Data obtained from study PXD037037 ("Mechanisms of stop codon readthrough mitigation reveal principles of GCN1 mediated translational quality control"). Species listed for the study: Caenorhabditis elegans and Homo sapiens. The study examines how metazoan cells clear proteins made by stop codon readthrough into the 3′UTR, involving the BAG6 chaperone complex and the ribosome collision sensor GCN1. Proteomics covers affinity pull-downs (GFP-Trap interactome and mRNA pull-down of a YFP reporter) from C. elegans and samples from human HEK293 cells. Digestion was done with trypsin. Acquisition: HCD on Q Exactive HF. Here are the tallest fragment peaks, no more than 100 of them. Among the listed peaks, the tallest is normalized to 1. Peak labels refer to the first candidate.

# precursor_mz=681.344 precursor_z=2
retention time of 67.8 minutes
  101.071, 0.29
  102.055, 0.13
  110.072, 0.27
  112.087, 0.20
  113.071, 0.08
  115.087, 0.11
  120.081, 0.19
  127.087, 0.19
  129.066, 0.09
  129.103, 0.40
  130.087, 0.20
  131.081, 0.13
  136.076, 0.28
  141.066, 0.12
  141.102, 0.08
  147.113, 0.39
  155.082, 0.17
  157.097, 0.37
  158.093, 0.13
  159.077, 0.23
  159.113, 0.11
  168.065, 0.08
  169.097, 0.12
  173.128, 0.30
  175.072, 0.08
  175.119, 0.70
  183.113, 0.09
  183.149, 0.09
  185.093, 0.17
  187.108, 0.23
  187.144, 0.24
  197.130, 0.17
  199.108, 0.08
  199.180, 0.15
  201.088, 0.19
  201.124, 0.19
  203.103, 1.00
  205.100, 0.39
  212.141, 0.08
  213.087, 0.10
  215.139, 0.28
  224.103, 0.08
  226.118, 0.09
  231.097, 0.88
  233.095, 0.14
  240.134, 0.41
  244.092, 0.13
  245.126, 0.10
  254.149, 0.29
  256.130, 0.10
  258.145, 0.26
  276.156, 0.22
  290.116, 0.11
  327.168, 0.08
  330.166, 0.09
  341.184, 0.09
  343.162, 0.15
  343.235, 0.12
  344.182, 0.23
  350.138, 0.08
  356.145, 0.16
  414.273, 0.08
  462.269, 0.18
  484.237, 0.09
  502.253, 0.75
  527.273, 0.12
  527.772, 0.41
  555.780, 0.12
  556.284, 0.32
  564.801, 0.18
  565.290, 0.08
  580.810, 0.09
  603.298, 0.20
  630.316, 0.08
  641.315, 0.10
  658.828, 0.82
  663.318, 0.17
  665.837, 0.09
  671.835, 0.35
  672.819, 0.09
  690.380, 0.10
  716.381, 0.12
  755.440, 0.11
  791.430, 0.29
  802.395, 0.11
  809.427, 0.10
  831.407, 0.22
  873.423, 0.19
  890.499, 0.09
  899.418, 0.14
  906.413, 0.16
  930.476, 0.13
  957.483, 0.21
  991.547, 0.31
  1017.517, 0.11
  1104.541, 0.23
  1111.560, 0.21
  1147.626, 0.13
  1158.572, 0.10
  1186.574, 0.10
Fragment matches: 147.113 is y1 +K, 276.156 is y2 +E, 502.253 is y4 +PE, 603.298 is y5 +T, 716.381 is y6 +L, 831.407 is y7 +D, 930.476 is y8 +V, 1017.517 is y9 +S, 1104.541 is y10 +S, 159.077 is b2 +GT, 258.145 is b3 +V, 957.483 is b10, 129.103 is y1-H2O, 130.087 is y1-NH3, 484.237 is y4-H2O, 1186.574 is y11-NH3, 141.066 is b2-H2O, 240.134 is b3-H2O, 327.168 is b4-H2O, 131.081 is a2, 330.166 is internal DLT, 356.145 is internal PEE, 102.055 is Imm-E
Best candidate: GTVSSVDLTPEEK
Estimated probability: 0.99
Intensity explained: 25% | Cleavages seen: 11 of 12 | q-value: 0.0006 | Source protein: PH domain-containing protein (tbc-2, Q23419) | Organism: Caenorhabditis elegans | Residues whose order the peaks leave open: G1-T2